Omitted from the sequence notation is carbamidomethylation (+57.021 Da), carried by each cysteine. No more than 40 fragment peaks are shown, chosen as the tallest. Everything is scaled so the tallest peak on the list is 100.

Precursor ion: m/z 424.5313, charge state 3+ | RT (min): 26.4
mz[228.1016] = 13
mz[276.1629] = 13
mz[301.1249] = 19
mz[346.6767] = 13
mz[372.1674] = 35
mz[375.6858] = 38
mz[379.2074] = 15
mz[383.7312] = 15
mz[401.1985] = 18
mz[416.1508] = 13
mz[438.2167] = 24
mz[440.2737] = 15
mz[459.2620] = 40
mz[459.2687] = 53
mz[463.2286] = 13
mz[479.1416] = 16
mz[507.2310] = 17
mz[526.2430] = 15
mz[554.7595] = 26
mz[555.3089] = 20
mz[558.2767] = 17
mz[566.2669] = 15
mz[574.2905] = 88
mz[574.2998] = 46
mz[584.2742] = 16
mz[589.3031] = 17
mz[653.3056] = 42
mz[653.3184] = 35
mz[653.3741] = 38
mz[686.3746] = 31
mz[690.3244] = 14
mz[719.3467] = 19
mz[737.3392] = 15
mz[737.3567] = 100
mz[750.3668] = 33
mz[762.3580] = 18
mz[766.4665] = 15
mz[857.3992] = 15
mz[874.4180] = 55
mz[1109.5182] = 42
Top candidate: YAYHYDGLNR (confident, 99%)
Modified residues: none; Molecular formula: C58H78N16O17; Calculated mass: 1270.5731 Da; Precursor error: -0.8 ppm; Explained intensity: 35%; Cleavages seen: 5 of 9; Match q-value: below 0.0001; Precursor neutral mass: 1270.572 Da
Peak assignments: 737.3567 (y6) | 574.2905 (y5) | 874.4180 (y7) | 459.2687 (y4) | 372.1674 (AYH internal) | 554.7595 (y9++) | 719.3467 (y6-H2O) | 857.3992 (y7-NH3)

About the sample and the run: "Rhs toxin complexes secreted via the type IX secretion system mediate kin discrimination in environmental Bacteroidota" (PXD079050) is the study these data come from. This one is from Chryseobacterium nematophagum. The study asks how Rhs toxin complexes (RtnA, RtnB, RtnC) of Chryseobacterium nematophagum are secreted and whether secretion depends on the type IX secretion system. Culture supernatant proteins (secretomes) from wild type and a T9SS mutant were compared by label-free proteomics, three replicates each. Sample details: material: culture supernatant (secreted proteins); genotype: wild type; time: overnight culture; extract: TCA precipitation. Proteolytic enzyme: trypsin. Spectra from timsTOF HT.